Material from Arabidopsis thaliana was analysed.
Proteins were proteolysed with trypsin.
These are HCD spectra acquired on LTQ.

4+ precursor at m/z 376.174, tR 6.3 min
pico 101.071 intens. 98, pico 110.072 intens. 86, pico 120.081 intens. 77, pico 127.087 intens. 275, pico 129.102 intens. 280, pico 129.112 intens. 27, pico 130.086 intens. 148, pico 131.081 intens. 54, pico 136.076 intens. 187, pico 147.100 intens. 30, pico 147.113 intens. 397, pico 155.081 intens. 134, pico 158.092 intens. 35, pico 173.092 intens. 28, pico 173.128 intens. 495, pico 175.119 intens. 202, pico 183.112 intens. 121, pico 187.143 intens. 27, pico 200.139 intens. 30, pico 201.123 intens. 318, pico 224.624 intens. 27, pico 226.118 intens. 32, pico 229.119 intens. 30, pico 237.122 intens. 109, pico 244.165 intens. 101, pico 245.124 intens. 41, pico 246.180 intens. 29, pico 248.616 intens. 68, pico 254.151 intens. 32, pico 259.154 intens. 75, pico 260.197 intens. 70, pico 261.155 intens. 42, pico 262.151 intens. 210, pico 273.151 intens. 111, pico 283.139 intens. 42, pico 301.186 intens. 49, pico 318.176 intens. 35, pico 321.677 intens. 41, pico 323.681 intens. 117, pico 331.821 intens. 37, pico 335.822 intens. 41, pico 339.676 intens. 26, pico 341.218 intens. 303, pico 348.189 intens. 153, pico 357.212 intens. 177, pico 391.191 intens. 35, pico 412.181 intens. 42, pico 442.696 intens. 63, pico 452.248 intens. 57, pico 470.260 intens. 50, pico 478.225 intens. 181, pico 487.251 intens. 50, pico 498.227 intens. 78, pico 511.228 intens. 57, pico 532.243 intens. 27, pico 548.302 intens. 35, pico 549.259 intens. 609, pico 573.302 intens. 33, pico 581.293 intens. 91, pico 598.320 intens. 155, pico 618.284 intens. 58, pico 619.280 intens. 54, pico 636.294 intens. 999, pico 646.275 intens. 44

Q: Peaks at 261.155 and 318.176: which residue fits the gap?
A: That is a gap of 57.021, so it matches glycine (G) (residue mass 57.021).

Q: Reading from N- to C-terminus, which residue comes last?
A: K (lysine).

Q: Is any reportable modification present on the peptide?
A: No.

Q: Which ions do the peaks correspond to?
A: 110.072 = H immonium, 129.102 = y1-H2O+, 129.112 = a1+, 130.086 = y1-NH3+, 131.081 = y2++, 136.076 = Y immonium, 147.113 = y1+, 261.155 = y2+, 318.176 = y3+, 442.696 = b7++, 498.227 = b4+, 511.228 = b8++

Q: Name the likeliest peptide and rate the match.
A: RPEDDRDHYGNK
Chance of being right: 99%
Another precursor seems to contribute: GPQEPPK (2+), giving 155.081 = b2+, 244.165 = y2+, 283.139 = b3+, 341.218 = y3+, 412.181 = b4+, 470.260 = y4+, 598.320 = y5+